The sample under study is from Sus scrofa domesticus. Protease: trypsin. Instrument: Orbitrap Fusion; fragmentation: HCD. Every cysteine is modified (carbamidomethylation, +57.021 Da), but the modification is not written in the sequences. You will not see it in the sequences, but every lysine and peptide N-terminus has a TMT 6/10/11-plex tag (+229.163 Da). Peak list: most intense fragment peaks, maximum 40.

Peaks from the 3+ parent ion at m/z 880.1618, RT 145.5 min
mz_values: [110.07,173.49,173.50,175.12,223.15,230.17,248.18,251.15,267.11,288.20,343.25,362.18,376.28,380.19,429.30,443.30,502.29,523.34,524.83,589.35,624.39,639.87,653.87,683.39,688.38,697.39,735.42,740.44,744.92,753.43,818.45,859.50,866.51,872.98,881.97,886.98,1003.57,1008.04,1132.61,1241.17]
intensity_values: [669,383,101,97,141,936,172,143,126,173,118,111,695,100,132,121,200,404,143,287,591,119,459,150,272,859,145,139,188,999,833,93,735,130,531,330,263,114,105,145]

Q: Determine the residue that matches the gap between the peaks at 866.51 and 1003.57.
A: Spacing 137.06 -> histidine (H), residue mass 137.06.

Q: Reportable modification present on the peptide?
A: No reportable modification.

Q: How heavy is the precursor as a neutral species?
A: 2637.464 Da. Working: subtract the proton mass 1.00728 from the m/z, then multiply by 3.

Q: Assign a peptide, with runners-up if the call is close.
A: LKNAYEESLEHLETFK (firm, 99%)

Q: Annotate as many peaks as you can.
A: 110.07 (immonium H), 223.15 (internal HL-28), 230.17 (whole tag), 251.15 (internal HL), 267.11 (internal EH), 343.25 (b1), 362.18 (internal LEH-18), 376.28 (y1), 380.19 (internal LEH), 443.30 (b4(2+)), 502.29 (y6(2+)), 523.34 (y2), 524.83 (b5(2+)), 589.35 (b6(2+)), 624.39 (y3), 653.87 (b7(2+)), 688.38 (b8-18(2+)), 697.39 (b8(2+)), 735.42 (y4-18), 744.92 (b9-18(2+)), 753.43 (y4), 818.45 (b10(2+)), 866.51 (y5), 886.98 (b11(2+)), 1003.57 (y6), 1008.04 (b13(2+)), 1132.61 (y7)

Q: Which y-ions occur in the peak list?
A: y1, y2, y3, y4, y5, y6 and y7.

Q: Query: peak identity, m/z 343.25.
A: The peak at m/z 343.25 is assigned to b1, which represents the first residue (L), charge 1+.

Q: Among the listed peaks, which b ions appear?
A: b1, b4, b5, b6, b7, b8, b10, b11 and b13.

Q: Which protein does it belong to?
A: Myosin-7 (MYH7, P79293), residues 1484 to 1499; it is shared, with other genes numbering 22.